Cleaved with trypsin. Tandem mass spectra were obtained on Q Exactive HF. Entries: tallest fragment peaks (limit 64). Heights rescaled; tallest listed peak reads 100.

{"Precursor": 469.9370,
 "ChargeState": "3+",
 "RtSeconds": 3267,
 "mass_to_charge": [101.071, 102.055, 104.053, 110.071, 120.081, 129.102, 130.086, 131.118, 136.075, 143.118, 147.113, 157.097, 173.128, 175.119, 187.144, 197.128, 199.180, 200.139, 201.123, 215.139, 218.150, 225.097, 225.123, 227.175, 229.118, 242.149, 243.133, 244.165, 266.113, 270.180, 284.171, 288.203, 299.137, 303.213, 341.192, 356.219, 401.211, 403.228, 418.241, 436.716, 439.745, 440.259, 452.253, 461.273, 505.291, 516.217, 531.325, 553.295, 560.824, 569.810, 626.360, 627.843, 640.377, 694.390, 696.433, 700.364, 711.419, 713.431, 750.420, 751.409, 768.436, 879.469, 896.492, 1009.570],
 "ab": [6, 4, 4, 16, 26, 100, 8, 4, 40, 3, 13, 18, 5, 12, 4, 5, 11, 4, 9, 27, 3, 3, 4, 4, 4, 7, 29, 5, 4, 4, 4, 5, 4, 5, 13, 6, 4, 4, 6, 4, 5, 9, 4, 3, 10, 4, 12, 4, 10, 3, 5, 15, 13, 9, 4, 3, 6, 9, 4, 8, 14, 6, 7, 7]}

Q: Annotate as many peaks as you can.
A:
147.11 y1
284.17 y2
341.19 y3
440.26 y4
896.49 y8
1009.57 y9
505.29 y9 2+
569.81 y10 2+
626.36 y11 2+
157.10 b2
270.18 b3
130.09 y1-NH3
879.47 y8-NH3
439.75 y8-H2O 2+
129.10 a2
173.13 SL-CO internal
201.12 SL internal
215.14 LE-CO internal
225.12 LE-H2O internal
242.15 LQ internal
243.13 LE internal
356.22 LEL internal
101.07 imm. Q
102.06 imm. E
110.07 imm. H

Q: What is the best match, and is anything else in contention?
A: GVLELQQSLVGHK, secure

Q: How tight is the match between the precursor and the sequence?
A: Taking 469.9367 as the calculated m/z, the error equals +0.7 ppm.

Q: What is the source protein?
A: Probable cytosolic iron-sulfur protein assembly protein Ciao1 (100119325, A0A7M7HA95), residues 2 to 14.